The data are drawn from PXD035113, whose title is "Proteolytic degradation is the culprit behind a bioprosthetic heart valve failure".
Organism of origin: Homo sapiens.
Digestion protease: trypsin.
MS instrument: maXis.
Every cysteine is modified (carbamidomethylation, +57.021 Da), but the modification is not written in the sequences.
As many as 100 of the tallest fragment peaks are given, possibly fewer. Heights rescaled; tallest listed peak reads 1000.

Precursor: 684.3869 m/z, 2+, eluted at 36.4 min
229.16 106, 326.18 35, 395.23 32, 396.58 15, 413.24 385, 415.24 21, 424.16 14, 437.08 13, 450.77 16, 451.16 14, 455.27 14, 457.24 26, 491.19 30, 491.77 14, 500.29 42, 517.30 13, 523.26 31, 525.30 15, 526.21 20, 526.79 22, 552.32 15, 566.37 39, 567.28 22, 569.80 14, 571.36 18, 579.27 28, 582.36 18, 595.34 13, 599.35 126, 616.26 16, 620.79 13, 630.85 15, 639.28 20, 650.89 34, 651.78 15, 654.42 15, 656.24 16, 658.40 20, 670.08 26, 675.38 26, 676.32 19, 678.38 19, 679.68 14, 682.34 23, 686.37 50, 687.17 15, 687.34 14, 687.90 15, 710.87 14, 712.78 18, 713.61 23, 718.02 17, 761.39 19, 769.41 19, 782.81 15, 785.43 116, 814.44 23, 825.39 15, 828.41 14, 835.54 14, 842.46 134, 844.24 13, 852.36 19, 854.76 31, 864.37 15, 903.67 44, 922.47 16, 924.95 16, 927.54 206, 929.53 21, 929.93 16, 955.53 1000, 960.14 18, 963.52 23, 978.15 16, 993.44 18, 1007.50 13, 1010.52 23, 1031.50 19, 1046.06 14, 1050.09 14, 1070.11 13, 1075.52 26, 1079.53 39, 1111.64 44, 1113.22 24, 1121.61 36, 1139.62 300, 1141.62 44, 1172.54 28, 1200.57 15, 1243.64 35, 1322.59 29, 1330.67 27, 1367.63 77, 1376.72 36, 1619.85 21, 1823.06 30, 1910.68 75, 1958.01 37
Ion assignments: 229.16 is y2+; 413.24 is y4+; 500.29 is b4+; 599.35 is b5+; 785.43 is b6+; 842.46 is b7+; 955.53 is b8+; 526.79 is b9++; 1139.62 is b10+; 395.23 is y4-H2O+; 1121.61 is b10-H2O+; 927.54 is a8+; 675.38 is precursor-H2O++
ID: RITEVWGIPSPI
Estimated confidence: confident
Other possibilities: none in contention
Modified residues: none
Formula: C64H102N16O17
Share of listed intensity explained: 56%
Bonds covered: 7 of 11
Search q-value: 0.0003
Source protein: Proteoglycan 4 (PRG4, Q92954)
Position in protein: 1184-1195
Termini: one end was not made by the enzyme
Stretches of unproven order: R1-E4, P11-I12